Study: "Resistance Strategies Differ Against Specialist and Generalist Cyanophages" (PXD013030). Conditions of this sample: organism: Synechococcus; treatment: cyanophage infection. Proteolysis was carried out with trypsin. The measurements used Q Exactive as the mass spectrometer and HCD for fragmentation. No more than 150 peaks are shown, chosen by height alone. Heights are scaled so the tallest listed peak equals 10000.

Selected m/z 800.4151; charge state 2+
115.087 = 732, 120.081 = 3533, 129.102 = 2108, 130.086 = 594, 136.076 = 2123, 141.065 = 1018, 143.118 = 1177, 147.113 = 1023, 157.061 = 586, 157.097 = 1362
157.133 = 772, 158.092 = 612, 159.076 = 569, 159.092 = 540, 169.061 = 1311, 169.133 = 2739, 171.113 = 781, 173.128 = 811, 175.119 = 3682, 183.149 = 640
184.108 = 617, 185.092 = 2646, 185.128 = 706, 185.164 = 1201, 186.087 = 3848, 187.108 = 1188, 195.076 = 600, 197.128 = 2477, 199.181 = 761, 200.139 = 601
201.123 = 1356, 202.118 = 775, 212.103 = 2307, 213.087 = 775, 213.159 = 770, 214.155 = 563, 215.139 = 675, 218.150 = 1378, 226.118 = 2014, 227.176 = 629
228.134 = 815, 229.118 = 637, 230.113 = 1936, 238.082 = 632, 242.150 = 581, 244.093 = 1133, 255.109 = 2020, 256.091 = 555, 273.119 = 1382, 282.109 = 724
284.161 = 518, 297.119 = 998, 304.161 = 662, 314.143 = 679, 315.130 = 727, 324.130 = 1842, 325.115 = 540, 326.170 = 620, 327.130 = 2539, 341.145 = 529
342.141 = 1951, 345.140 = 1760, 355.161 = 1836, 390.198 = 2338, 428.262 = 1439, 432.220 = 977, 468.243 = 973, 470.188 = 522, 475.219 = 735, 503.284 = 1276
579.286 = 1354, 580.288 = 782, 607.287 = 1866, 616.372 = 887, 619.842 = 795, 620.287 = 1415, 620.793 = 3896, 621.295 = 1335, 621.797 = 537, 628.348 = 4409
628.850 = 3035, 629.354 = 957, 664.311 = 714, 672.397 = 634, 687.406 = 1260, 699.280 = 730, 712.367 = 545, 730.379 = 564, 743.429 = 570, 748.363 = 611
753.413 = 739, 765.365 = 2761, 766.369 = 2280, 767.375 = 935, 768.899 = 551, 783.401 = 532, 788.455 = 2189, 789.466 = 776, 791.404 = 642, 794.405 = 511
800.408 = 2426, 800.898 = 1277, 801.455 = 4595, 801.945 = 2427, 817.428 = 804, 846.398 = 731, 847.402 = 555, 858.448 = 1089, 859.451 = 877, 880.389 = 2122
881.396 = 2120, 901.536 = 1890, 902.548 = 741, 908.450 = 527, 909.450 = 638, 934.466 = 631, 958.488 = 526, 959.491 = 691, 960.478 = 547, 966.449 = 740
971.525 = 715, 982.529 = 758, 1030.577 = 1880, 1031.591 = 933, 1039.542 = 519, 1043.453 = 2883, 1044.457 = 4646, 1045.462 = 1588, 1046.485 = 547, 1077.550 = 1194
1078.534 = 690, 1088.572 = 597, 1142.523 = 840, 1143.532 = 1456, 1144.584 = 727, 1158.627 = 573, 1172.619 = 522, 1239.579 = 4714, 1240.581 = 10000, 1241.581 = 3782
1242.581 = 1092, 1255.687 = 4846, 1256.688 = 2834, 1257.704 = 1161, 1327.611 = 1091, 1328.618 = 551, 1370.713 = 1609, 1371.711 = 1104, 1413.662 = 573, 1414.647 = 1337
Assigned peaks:
147.11: y(1)
218.15: y(2)
390.20: y(4)
503.28: y(5)
616.37: y(6)
687.41: y(7)
788.46: y(8)
901.54: y(9)
1030.58: y(10)
1158.63: y(11)
1255.69: y(12)
628.35: y(12)^2
1370.71: y(13)
230.11: b(2)
345.14: b(3)
129.10: y(1)-H2O
130.09: y(1)-NH3
200.14: y(2)-H2O
201.12: y(2)-NH3
212.10: b(2)-H2O
327.13: b(3)-H2O
966.45: b(9)-H2O
202.12: a(2)
791.40: parent-H2O^2
244.09: internal GDA
341.15: internal DPQ
355.16: internal PQE
468.24: internal PQEL
470.19: internal DPQE
628.85: y(12)^2+i
629.35: y(12)^2+2i
902.55: y(9)+i
1256.69: y(12)+i
1371.71: y(13)+i
Proposed sequence: [+57.0215]-ATDPQELTALIGDAK (confidence 70%)